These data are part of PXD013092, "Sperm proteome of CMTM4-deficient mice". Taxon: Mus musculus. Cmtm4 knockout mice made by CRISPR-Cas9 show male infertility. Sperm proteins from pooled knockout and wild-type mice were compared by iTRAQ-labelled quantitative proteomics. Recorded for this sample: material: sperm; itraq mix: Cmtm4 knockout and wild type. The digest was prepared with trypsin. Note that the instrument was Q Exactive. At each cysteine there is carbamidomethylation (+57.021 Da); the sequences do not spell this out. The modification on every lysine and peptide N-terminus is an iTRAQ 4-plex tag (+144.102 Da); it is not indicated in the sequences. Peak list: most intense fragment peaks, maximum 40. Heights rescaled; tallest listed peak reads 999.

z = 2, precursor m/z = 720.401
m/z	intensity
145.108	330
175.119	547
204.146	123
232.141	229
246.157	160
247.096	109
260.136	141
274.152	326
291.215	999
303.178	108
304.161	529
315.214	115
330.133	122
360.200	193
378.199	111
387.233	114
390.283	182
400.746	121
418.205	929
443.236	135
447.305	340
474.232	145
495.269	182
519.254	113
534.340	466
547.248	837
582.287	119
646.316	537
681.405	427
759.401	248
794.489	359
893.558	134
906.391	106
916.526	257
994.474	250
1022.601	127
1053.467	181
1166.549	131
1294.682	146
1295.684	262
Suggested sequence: SADEVLFSGVK 99%
Mods: only the fixed ones | Molecular formula: C59[13C]6H106N14[15N]2O20 | Bond coverage: 10 of 10 | Source protein: Sorting nexin-5 (Snx5, Q9D8U8) | Residues: 193-203 | Taxon: Mus musculus | Neutral mass: 1438.787 Da
Matched peaks:
- 291.215: y1
- 390.283: y2
- 447.305: y3
- 534.340: y4
- 681.405: y5
- 794.489: y6
- 893.558: y7
- 1022.601: y8
- 232.141: b1
- 303.178: b2
- 418.205: b3
- 547.248: b4
- 646.316: b5
- 759.401: b6
- 204.146: a1
- 519.254: a4
- 145.108: intact tag